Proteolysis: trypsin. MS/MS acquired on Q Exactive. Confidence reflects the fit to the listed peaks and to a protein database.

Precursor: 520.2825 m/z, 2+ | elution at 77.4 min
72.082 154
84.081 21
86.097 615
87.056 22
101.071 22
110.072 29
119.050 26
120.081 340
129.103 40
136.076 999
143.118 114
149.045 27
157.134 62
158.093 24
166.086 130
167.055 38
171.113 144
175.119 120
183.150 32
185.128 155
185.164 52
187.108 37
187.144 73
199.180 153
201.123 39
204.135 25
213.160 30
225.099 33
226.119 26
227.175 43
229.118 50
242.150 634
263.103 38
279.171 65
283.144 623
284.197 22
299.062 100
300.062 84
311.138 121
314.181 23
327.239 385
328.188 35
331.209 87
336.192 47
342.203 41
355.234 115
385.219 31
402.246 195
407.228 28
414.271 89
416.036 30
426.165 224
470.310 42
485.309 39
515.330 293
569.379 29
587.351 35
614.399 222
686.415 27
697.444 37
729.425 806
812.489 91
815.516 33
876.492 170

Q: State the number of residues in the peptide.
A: Number of residues: 9.

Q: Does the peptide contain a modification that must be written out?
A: None.

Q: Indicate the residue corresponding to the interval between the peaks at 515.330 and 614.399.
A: gap=99.069; residue=valine (V); residue mass=99.068

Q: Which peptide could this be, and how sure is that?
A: YFDVLAGVR (prob. 0.99)

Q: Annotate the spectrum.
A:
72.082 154 imm(V)
84.081 21 ?
86.097 615 imm(L/I)
87.056 22 ?
101.071 22 ?
110.072 29 ?
119.050 26 ?
120.081 340 imm(F)
129.103 40 ?
136.076 999 imm(Y)
143.118 114 ?
149.045 27 ?
157.134 62 int. LA-CO
158.093 24 y1-NH3+
166.086 130 ?
167.055 38 ?
171.113 144 ?
175.119 120 y1+
183.150 32 ?
185.128 155 int. LA
185.164 52 int. VL-CO
187.108 37 ?
187.144 73 ?
199.180 153 ?
201.123 39 ?
204.135 25 ?
213.160 30 int. VL
225.099 33 ?
226.119 26 ?
227.175 43 ?
229.118 50 ?
242.150 634 int. LAG
263.103 38 int. FD
279.171 65 ?
283.144 623 a2+
284.197 22 int. VLA
299.062 100 ?
300.062 84 ?
311.138 121 b2+
314.181 23 y3-NH3+
327.239 385 ?
328.188 35 int. DVL
331.209 87 y3+
336.192 47 ?
342.203 41 ?
355.234 115 ?
385.219 31 y4-NH3+
402.246 195 y4+
407.228 28 ?
414.271 89 ?
416.036 30 ?
426.165 224 b3+
470.310 42 ?
485.309 39 ?
515.330 293 y5+
569.379 29 ?
587.351 35 ?
614.399 222 y6+
686.415 27 ?
697.444 37 ?
729.425 806 y7+
812.489 91 ?
815.516 33 ?
876.492 170 y8+
Probable second peptide in the scan: LIDLVAPIGK [z=2] - y2+ 204.14, b2+ 227.18, b3+ 342.20, y4+ 414.27, y5+ 485.31, y8+ 812.49